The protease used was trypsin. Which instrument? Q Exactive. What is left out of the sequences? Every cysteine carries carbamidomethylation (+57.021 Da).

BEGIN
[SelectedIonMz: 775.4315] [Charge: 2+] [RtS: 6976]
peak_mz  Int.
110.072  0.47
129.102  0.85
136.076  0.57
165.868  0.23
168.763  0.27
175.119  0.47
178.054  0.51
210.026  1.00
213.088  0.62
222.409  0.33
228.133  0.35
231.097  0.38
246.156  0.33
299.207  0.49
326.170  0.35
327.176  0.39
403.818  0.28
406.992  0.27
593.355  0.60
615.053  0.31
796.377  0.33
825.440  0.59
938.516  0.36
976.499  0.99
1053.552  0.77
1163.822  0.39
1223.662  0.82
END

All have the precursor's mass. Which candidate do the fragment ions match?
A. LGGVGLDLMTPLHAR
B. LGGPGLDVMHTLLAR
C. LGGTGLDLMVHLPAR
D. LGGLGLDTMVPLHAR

A, peptide LGGVGLDLMTPLHAR.

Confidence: very high
Fragment annotation:
175.119,y1
246.156,y2
593.355,y5
825.440,y7
938.516,y8
1053.552,y9
1223.662,y11
228.133,b3
110.072,imm. H